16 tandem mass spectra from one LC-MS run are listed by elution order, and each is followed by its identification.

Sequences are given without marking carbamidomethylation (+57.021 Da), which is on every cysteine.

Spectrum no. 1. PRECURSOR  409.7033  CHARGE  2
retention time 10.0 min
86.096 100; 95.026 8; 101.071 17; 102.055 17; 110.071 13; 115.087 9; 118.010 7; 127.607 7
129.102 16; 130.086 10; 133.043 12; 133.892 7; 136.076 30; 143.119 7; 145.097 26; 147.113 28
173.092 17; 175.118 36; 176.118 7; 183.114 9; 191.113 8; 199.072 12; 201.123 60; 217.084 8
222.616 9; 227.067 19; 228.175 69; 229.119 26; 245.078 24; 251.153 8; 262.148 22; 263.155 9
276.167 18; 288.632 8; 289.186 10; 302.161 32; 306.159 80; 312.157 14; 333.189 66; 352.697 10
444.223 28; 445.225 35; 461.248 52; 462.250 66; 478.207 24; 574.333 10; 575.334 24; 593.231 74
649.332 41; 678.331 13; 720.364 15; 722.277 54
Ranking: {"EDIQASR": 0.98}
PTMs: none; Explained intensity: 31%; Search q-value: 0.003; Order not fixed by the main ion series: E1-D2
Peak labels:
- 86.10: imm. L/I
- 101.07: imm. Q
- 102.06: a1
- 175.12: y1
- 217.08: a2
- 222.62: y4-NH3++
- 227.07: b2-H2O
- 245.08: b2
- 262.15: y2
- 333.19: y3
- 444.22: y4-NH3
- 461.25: y4
- 574.33: y5

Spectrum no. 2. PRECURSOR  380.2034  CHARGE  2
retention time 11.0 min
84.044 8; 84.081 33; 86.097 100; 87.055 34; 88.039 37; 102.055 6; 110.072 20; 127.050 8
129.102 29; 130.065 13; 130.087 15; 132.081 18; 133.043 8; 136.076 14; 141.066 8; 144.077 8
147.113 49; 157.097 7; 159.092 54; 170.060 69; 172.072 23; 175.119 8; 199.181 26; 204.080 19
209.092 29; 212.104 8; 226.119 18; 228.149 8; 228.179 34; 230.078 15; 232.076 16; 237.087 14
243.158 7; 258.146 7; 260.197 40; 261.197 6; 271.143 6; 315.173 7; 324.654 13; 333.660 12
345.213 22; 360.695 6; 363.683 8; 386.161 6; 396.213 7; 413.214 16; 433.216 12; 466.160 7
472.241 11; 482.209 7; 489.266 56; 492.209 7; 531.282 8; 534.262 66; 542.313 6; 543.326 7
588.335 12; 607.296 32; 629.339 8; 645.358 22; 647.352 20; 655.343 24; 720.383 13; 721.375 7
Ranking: {"NGVNDIK": 0.98}
PTMs: none; Explained intensity: 38%; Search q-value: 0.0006; Source protein: cAMP-dependent protein kinase catalytic subunit alpha (PRKACA, A0A3Q2IEW5); Order not fixed by the main ion series: N4-D5
Peak labels:
- 84.08: imm. K-NH3
- 86.10: imm. L/I
- 87.06: a1
- 88.04: imm. D
- 129.10: y1-H2O
- 130.09: y1-NH3
- 144.08: a2
- 147.11: y1
- 172.07: b2
- 260.20: y2
- 271.14: b3
- 472.24: y4-NH3
- 489.27: y4
- 588.34: y5
- 645.36: y6

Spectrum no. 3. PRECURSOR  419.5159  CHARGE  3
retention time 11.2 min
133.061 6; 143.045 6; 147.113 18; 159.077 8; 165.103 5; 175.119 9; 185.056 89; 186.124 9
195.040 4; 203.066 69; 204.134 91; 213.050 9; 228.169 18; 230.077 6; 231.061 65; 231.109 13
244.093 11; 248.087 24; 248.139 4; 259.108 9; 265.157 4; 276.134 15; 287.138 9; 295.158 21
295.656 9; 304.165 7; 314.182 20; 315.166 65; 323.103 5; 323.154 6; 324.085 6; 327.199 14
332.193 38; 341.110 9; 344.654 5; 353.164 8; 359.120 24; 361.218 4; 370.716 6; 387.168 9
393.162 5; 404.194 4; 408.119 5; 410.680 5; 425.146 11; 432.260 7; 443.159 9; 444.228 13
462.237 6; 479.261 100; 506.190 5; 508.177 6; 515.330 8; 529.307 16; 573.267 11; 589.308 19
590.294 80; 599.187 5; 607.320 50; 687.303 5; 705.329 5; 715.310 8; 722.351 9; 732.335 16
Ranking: {"HGEDCEPAVSR": 0.90}
PTMs: only the fixed ones; Explained intensity: 4%; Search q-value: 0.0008; Source protein: Histidine-rich glycoprotein (hrg, A0A915VF08); Order not fixed by the main ion series: H1-C5, V9-S10
Peak labels:
- 175.12: y1
- 265.16: y5++
- 361.22: y3
- 432.26: y4
- 529.31: y5
- 599.19: b5
Another precursor seems to contribute: DDQFQGK (2+, m/z 419.19): y1 147.11, y2 204.13, b2 231.06, y3 332.19, b3 359.12, y4 479.26, b4 506.19, y5 607.32

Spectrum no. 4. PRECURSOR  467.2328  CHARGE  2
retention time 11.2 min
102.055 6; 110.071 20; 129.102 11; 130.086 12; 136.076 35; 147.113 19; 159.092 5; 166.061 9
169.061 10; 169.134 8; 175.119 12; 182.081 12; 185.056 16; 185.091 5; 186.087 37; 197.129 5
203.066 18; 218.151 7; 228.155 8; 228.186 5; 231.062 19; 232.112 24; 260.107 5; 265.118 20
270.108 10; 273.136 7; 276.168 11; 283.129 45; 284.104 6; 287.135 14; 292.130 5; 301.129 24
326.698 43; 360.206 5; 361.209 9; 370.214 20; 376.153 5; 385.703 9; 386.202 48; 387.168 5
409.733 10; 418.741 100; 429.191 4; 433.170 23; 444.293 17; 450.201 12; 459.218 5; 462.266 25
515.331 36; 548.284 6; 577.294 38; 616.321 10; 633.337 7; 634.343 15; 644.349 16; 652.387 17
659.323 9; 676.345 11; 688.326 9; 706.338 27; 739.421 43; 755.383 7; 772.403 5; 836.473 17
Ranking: {"YHQTWAK": 0.95}
PTMs: none; Explained intensity: 16%; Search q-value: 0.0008; Source protein: Glucosylceramidase (GBA1, F6WDY8); Order not fixed by the main ion series: T4-W5
Peak labels:
- 110.07: imm. H
- 129.10: y1-H2O
- 130.09: y1-NH3
- 136.08: imm. Y
- 147.11: y1
- 159.09: imm. W
- 218.15: y2
- 273.14: a2
- 301.13: b2
- 385.70: y6++
- 429.19: b3
- 616.32: y5-NH3
- 633.34: y5

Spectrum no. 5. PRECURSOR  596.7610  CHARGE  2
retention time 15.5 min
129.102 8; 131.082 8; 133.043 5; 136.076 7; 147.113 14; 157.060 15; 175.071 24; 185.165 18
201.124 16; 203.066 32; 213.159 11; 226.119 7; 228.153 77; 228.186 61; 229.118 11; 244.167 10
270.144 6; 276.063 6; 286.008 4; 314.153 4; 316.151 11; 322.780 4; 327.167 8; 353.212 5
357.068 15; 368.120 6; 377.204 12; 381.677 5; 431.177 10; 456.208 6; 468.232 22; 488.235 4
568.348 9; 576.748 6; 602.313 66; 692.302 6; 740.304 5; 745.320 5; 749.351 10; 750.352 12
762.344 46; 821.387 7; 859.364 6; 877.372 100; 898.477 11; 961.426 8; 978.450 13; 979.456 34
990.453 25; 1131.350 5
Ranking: {"SDIDCPQTEK": 0.99}
PTMs: only the fixed ones; Explained intensity: 52%; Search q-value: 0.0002; Source protein: WAP four-disulfide core domain 8 (WFDC8, F6WMJ9); Order not fixed by the main ion series: S1-D2, P6-Q7, T8-E9
Peak labels:
- 129.10: y1-H2O
- 133.04: imm. C(cam)
- 147.11: y1
- 175.07: a2
- 201.12: int DI-CO
- 203.07: b2
- 226.12: int PQ
- 229.12: int DI
- 276.06: int DC
- 316.15: b3
- 327.17: int PQT
- 377.20: y3
- 381.68: y6++
- 431.18: b4
- 456.21: int PQTE
- 488.24: y4-NH3
- 602.31: y5
- 745.32: y6-NH3
- 762.34: y6
- 859.36: y7-H2O
- 877.37: y7
- 990.45: y8

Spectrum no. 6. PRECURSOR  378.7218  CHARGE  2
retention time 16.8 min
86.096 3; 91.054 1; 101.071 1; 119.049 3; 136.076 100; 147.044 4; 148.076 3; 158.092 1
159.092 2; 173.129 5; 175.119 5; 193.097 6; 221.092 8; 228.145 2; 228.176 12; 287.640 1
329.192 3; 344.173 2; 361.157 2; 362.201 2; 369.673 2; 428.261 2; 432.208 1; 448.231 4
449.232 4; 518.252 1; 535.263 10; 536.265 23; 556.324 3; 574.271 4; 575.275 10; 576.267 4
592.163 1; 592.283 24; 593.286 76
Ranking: {"SLQVGPR": 0.90}
PTMs: none; Explained intensity: 7%; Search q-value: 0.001; Source protein: Pyruvate kinase (PKM, A0A3Q2I196); Order not fixed by the main ion series: S1-L2, G5-P6
Peak labels:
- 86.10: imm. L/I
- 101.07: imm. Q
- 158.09: y1-NH3
- 173.13: a2
- 175.12: y1
- 329.19: y3
- 428.26: y4
- 556.32: y5

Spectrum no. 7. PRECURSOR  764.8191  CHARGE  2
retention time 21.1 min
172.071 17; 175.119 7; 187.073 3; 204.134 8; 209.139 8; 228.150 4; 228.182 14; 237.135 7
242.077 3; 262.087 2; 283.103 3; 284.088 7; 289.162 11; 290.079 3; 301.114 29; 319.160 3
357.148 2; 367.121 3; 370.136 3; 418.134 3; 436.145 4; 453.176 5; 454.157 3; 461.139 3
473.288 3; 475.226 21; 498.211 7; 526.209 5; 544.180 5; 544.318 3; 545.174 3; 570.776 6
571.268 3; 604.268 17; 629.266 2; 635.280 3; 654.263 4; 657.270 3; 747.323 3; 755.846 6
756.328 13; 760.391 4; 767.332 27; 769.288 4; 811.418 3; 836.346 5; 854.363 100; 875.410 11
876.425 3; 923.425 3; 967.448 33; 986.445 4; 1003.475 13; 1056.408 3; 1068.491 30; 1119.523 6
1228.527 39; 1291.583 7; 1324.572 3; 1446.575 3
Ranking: {"NGECTISYEGENR": 0.99}
PTMs: only the fixed ones; Explained intensity: 64%; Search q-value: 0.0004; Source protein: Lipocalin 9 (LCN9, F7AXE4); Order not fixed by the main ion series: N1-G2, G10-E11
Peak labels:
- 172.07: b2
- 175.12: y1
- 187.07: int GE
- 262.09: int CT
- 283.10: b3-H2O
- 284.09: b3-NH3
- 289.16: y2
- 290.08: int EC
- 301.11: b3
- 475.23: y4
- 544.18: b5-H2O
- 604.27: y5
- 657.27: b6-H2O
- 767.33: y6
- 836.35: y7-H2O
- 854.36: y7
- 967.45: y8
- 1068.49: y9
- 1228.53: y10

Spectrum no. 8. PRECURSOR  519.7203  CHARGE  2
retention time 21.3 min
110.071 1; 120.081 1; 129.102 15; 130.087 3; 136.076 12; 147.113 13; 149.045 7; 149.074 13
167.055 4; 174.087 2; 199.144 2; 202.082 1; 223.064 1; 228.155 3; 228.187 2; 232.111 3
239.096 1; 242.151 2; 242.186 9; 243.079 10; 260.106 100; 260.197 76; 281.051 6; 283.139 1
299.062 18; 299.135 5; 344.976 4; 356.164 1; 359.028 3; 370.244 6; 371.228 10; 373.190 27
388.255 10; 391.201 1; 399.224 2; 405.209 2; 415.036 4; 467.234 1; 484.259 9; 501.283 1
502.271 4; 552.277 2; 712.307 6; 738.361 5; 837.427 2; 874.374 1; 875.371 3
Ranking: {"YYCFSGNK": 0.90}
PTMs: only the fixed ones; Explained intensity: 15%; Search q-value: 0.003; Source protein: Hemopexin (HPX, F6X1I8); Order not fixed by the main ion series: S5-N7
Peak labels:
- 120.08: imm. F
- 129.10: y1-H2O
- 130.09: y1-NH3
- 136.08: imm. Y
- 147.11: y1
- 299.14: a2
- 405.21: y4
- 552.28: y5
- 712.31: y6
- 875.37: y7

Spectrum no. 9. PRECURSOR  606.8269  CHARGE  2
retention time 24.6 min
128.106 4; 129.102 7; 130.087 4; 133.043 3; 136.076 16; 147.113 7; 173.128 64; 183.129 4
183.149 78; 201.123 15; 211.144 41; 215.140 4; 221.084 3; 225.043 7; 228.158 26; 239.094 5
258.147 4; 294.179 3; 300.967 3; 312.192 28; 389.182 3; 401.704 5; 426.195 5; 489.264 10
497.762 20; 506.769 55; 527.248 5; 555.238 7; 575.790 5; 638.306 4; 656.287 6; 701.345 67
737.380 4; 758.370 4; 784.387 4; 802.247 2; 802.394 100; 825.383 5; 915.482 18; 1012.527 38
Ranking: {"TVPITPDNVEK": 0.99}
PTMs: none; Explained intensity: 84%; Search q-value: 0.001; Source protein: Kelch-like protein 10 (KLHL10, A0A9L0SW54); Order not fixed by the main ion series: T1-V2, P6-D7, N8-E10
Peak labels:
- 129.10: y1-H2O
- 130.09: y1-NH3
- 147.11: y1
- 173.13: a2
- 183.15: int PI-CO
- 201.12: b2
- 211.14: int PI
- 215.14: int IT
- 258.15: y2-H2O
- 294.18: int PIT-H2O
- 312.19: int PIT
- 401.70: y7++
- 489.26: y4
- 497.76: y9-H2O++
- 506.77: y9++
- 555.24: int PDNVE
- 701.35: y6
- 784.39: y7-H2O
- 802.39: y7
- 915.48: y8
- 1012.53: y9

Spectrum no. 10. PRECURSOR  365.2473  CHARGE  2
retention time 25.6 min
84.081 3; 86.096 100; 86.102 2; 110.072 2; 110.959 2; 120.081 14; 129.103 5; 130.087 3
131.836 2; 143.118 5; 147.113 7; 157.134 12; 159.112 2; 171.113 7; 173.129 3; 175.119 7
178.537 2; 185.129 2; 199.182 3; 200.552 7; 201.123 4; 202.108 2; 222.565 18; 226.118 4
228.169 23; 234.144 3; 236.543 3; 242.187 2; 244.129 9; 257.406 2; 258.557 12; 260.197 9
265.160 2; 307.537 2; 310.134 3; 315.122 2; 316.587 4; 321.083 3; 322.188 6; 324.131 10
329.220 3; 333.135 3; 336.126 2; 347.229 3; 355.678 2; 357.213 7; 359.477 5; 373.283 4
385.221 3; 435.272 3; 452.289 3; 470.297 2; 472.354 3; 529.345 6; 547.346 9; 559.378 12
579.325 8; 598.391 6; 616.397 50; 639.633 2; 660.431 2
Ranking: {"LGSVLLK": 0.99}
PTMs: none; Explained intensity: 59%; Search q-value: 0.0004; Order not fixed by the main ion series: none
Peak labels:
- 84.08: imm. K-NH3
- 86.10: imm. L/I
- 129.10: y1-H2O
- 130.09: y1-NH3
- 143.12: a2
- 147.11: y1
- 171.11: b2
- 226.12: int GSV-H2O
- 228.17: y4-NH3++
- 242.19: y2-H2O
- 244.13: int GSV
- 260.20: y2
- 329.22: a4
- 357.21: b4
- 373.28: y3
- 452.29: b5-H2O
- 470.30: b5
- 472.35: y4
- 559.38: y5
- 598.39: y6-H2O
- 616.40: y6

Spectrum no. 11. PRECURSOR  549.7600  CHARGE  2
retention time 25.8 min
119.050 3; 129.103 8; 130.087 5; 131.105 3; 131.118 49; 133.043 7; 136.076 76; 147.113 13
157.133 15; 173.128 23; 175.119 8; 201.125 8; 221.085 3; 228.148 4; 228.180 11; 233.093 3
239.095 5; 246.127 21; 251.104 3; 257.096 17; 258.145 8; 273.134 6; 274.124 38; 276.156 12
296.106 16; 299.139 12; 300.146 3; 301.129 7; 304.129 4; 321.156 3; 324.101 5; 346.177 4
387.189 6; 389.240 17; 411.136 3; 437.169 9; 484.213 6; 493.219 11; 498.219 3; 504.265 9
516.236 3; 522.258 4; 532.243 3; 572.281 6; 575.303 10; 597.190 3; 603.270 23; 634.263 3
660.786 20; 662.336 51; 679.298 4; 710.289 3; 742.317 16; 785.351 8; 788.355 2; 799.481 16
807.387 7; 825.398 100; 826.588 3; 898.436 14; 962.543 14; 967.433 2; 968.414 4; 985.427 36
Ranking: {"LCYSADLEK": 0.99}
PTMs: only the fixed ones; Explained intensity: 58%; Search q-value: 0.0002; Order not fixed by the main ion series: none
Peak labels:
- 129.10: y1-H2O
- 130.09: y1-NH3
- 133.04: imm. C(cam)
- 136.08: imm. Y
- 147.11: y1
- 233.09: int YS-H2O
- 246.13: a2
- 251.10: int YS
- 258.15: y2-H2O
- 274.12: b2
- 276.16: y2
- 296.11: int CY-CO
- 324.10: int CY
- 387.19: int SADL
- 389.24: y3
- 411.14: int CYS
- 437.17: int YSAD
- 484.21: y8-H2O++
- 493.22: y8++
- 504.27: y4
- 575.30: y5
- 662.34: y6
- 807.39: y7-H2O
- 825.40: y7
- 985.43: y8

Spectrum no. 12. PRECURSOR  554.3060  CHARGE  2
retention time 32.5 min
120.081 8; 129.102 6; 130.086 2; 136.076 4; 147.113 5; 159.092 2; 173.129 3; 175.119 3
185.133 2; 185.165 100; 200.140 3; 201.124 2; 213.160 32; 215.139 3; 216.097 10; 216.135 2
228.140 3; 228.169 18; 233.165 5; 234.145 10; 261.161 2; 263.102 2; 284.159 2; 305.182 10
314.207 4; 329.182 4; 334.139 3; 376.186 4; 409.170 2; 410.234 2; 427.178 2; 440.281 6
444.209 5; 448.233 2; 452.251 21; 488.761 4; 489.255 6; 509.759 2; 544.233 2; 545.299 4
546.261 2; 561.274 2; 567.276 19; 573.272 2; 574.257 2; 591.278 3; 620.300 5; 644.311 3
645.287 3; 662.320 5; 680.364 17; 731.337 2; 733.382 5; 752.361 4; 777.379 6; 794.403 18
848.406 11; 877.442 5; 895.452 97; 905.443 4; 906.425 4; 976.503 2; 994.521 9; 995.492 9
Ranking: {"LVTNLDFASK": 0.99}
PTMs: none; Explained intensity: 76%; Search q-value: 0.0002; Source protein: Beta-hexosaminidase (HEXA, A0A5F5PPC4); Order not fixed by the main ion series: none
Peak labels:
- 120.08: imm. F
- 129.10: y1-H2O
- 130.09: y1-NH3
- 147.11: y1
- 173.13: int VT-CO
- 185.17: a2
- 201.12: int VT
- 213.16: b2
- 216.10: int TN
- 216.14: y2-H2O
- 234.15: y2
- 263.10: int DF
- 305.18: y3
- 314.21: b3
- 329.18: int TNL
- 334.14: int DFA
- 444.21: int TNLD
- 448.23: y8++
- 452.25: y4
- 488.76: y9-H2O++
- 489.26: y9-NH3++
- 545.30: precursor-H2O++
- 567.28: y5
- 680.36: y6
- 777.38: y7-NH3
- 794.40: y7
- 877.44: y8-H2O
- 895.45: y8
- 976.50: y9-H2O
- 994.52: y9
Another precursor seems to contribute: IFDLTQTDR (2+, m/z 554.79): y1 175.12, b2 261.16, b3 376.19, y5 620.30, y6 733.38, y7 848.41

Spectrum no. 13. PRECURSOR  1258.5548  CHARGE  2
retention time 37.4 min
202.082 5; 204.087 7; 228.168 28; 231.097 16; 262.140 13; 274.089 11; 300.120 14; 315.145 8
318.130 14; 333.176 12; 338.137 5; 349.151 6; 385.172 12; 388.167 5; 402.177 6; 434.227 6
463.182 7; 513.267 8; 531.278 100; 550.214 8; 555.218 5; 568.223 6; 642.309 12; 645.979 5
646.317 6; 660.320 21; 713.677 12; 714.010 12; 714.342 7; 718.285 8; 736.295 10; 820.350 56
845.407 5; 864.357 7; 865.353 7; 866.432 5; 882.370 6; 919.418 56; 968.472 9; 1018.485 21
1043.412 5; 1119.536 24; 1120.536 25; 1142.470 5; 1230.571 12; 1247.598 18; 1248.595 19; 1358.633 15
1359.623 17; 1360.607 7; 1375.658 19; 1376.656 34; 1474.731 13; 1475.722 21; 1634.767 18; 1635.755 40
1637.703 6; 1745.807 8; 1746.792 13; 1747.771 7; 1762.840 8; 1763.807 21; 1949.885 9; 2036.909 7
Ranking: {"TESYSWQCVQQTVVCEPTADK": 0.99}
PTMs: only the fixed ones; Explained intensity: 67%; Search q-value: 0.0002; Order not fixed by the main ion series: T1-E2, Y4-S5, W6-Q7, D20-K21
Peak labels:
- 231.10: b2
- 262.14: y2
- 300.12: b3-H2O
- 315.15: int WQ
- 318.13: b3
- 333.18: y3
- 338.14: int SYS
- 385.17: int PTAD
- 388.17: int QCV
- 402.18: int SWQ
- 434.23: y4
- 463.18: b4-H2O
- 513.27: y5-H2O
- 531.28: y5
- 550.21: b5-H2O
- 568.22: b5
- 642.31: y6-H2O
- 660.32: y6
- 736.30: b6-H2O
- 820.35: y7
- 864.36: b7-H2O
- 865.35: b7-H2O M+1
- 882.37: b7
- 919.42: y8
- 1018.49: y9
- 1119.54: y10
- 1120.54: y10 M+1
- 1230.57: y11-NH3
- 1247.60: y11
- 1248.60: y11 M+1
- 1358.63: y12-NH3
- 1375.66: y12
- 1474.73: y13
- 1475.72: y13 M+1
- 1634.77: y14
- 1745.81: y15-NH3

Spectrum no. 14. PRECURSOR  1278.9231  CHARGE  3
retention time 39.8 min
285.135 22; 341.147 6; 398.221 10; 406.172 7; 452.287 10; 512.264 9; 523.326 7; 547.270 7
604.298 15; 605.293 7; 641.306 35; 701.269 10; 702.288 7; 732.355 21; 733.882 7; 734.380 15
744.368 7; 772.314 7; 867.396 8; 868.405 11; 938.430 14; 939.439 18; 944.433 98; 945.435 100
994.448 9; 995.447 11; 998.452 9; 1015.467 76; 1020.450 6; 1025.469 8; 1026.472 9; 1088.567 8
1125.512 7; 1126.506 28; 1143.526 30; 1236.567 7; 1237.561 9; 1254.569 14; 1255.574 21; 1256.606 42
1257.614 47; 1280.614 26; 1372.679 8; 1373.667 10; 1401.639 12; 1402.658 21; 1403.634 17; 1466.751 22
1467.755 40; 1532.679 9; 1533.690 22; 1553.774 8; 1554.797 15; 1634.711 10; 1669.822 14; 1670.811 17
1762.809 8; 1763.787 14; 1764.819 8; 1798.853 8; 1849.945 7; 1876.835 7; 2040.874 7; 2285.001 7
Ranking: {"FHLNEPEASTQFMTQNYQDSPILQAPDQGSSEPK": 0.99}
PTMs: none; Explained intensity: 66%; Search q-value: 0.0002; Source protein: Phosphatidylethanolamine binding protein 4 (PEBP4, A0A9L0T910); Order not fixed by the main ion series: F1-H2, P6-E7, T14-D19, P21-I22, P26-D27, S30-K34
Peak labels:
- 285.14: b2
- 341.15: int NEP
- 398.22: b3
- 406.17: int QNY
- 452.29: int PILQ
- 512.26: b4
- 523.33: int PILQA
- 547.27: y5
- 604.30: y6
- 641.31: b5
- 732.36: y7
- 733.88: y14++
- 867.40: b7
- 938.43: b8
- 944.43: y9
- 945.44: y9 M+1
- 998.45: y10-NH3
- 1015.47: y10
- 1025.47: b9
- 1026.47: b9 M+1
- 1125.51: y11-H2O
- 1126.51: b10
- 1143.53: y11
- 1236.57: b11-H2O
- 1237.56: b11-NH3
- 1254.57: b11
- 1255.57: b11 M+1
- 1256.61: y12
- 1257.61: y12 M+1
- 1401.64: b12
- 1466.75: y14
- 1532.68: b13
- 1553.77: y15

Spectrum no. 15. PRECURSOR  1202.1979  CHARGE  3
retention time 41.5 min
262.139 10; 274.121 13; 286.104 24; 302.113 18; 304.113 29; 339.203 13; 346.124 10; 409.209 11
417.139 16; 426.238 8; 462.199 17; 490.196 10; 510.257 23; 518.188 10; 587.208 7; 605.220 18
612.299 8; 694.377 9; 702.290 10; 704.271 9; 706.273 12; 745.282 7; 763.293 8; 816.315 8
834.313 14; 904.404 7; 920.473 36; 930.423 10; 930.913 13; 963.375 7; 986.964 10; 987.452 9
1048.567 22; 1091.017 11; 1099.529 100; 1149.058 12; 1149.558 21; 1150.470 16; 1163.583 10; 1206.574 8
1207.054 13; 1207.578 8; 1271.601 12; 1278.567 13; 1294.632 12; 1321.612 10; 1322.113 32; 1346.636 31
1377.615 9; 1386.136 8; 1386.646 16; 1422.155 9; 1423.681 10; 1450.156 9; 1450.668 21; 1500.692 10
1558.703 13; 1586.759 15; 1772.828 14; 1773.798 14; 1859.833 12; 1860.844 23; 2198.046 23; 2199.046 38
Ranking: {"STDWDTGAETEDVPQLSGEYEMDKPEALTFDK": 0.99}
PTMs: none; Explained intensity: 79%; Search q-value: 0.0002; Source protein: Sperm equatorial segment protein 1 (SPESP1, A0A9L0RL64); Order not fixed by the main ion series: S1-D3, T10-E11, P14-Q15, G18-E19, P25-E26, A27-L28, D31-K32
Peak labels:
- 262.14: y2
- 274.12: int DW-CO
- 286.10: b3-H2O
- 302.11: int DW
- 304.11: b3
- 339.20: int PQL
- 346.12: int TED
- 409.21: y3
- 417.14: int DWD
- 426.24: int PQLS
- 462.20: a4
- 490.20: b4
- 510.26: y4
- 518.19: int TDWD
- 587.21: b5-H2O
- 605.22: b5
- 612.30: int PQLSGE
- 694.38: y6
- 706.27: b6
- 745.28: b7-H2O
- 763.29: b7
- 816.32: b8-H2O
- 834.31: b8
- 920.47: y8
- 930.42: y16++
- 963.38: b9
- 986.96: y17++
- 1048.57: y9
- 1091.02: y19-NH3++
- 1099.53: y19++
- 1149.06: y20++
- 1149.56: y20++ M+1
- 1163.58: y10
- 1206.57: y21++
- 1294.63: y11
- 1321.61: y23++
- 1377.62: y24-NH3++
- 1386.14: y24++
- 1386.65: y24++ M+1
- 1423.68: y12
- 1450.16: y26++
- 1450.67: y26++ M+1
- 1500.69: y27++
- 1586.76: y13
- 1772.83: y15
- 1859.83: y16
- 1860.84: y16 M+1
- 2198.05: y19
- 2199.05: y19 M+1

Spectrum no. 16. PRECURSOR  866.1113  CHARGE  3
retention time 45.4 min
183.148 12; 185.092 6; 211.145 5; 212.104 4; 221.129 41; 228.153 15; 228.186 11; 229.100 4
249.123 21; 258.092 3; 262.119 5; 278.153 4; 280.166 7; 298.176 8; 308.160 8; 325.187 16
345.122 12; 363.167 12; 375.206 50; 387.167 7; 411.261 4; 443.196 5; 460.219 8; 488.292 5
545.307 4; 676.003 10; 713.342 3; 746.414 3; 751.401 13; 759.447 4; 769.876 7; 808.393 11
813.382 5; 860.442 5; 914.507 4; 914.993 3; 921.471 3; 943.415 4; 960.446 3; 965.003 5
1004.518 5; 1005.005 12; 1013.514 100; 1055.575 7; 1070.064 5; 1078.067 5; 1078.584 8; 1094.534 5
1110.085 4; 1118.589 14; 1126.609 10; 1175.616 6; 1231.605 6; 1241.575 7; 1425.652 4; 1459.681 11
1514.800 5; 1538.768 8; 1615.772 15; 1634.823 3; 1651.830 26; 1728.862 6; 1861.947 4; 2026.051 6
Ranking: {"CPSPPMVSLITFGGQHQGIFGLPR": 0.90}
PTMs: only the fixed ones; Explained intensity: 8%; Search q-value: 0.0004; Source protein: Palmitoyl-protein thioesterase 1 (PPT1, A0A3Q2HPS3); Order not fixed by the main ion series: C1-P2, P5-V7, S8-I10, T11-Q17, G18-R24
Peak labels:
- 258.09: b2
- 345.12: b3
- 759.45: y7
- 860.44: precursor-NH3+++
- 914.51: y17++
- 1078.07: y20++
- 1126.61: y21++
- 1514.80: y14
Another precursor seems to contribute: TFNPIPSIIGVNNHECGFLLPMK (3+, m/z 866.78): b2 249.12, y2 278.15, b3 363.17, y3 375.21, b4 460.22, y4 488.29, y10 1231.61, y12 1459.68, y14 1615.77, y15 1728.86

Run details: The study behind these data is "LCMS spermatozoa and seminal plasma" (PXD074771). The sample comes from Equus caballus. Sample details: material: spermatozoa (semen pellet). The proteins were cleaved with trypsin. Data were collected with HCD fragmentation on Q Exactive HF.